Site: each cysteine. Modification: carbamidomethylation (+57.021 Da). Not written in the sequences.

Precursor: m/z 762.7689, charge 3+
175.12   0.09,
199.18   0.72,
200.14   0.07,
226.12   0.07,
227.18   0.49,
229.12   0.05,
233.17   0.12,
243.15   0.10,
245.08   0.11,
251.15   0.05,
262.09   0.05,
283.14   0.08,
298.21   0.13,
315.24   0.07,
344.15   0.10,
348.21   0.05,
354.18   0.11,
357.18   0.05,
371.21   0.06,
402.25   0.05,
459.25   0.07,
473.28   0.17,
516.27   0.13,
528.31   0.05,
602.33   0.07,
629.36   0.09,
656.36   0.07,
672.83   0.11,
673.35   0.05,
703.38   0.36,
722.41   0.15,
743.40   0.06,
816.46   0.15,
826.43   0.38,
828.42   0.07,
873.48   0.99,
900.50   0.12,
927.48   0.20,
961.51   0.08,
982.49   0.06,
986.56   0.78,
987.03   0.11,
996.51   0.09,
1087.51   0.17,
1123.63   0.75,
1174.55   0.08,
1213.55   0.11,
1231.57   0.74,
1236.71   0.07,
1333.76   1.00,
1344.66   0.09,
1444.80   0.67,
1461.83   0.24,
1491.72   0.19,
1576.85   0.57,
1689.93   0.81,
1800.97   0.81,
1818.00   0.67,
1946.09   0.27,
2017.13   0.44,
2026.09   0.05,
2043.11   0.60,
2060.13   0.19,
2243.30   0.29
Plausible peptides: {"LLAK(+43.01)QIDQPLHLGITEAGGLR": "probable, 90%"}
Modified residues: carbamylation on K4; Elemental formula: C101H172N30O30; Precursor mass error: -0.3 ppm; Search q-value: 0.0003; Protein: 4-hydroxy-3-methylbut-2-en-1-yl diphosphate synthase (flavodoxin) (ispG, A0AB37VL65); Protein positions: 194-214; Protein's organism: Enterobacter cloacae; Observed mass: 2285.285 Da; Order not fixed by the main ion series: G18-L20
Fragment assignments:
175.12	y1
199.18	a2
226.12	QP internal
227.18	b2
229.12	ID internal
243.15	AK(+43.01) internal
251.15	LH internal
298.21	b3
348.21	PLH internal
357.18	QID internal
371.21	AK(+43.01)Q internal
402.25	y4
473.28	y5
602.33	y6
703.38	y7
722.41	y14-H2O^2
816.46	y8
873.48	y9
900.50	y17-H2O^2
986.56	y10
1123.63	y11
1236.71	y12
1333.76	y13
1444.80	y14-NH3
1461.83	y14
1576.85	y15
1689.93	y16
1800.97	y17-NH3
1818.00	y17
2043.11	y19-NH3
2060.13	y19

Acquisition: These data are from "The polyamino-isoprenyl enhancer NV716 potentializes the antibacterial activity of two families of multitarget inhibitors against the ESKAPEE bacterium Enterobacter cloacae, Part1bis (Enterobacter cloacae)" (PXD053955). The specimen is from Enterobacter cloacae. Recorded for this sample: strain: ATCC 23355; material: cell lysate; extract: streptavidin enrichment of click-labelled proteins. Protease used: trypsin. Instrument: Q Exactive Plus. Fragment m/z values are singly charged equivalents where a charge could be assigned, and as recorded otherwise.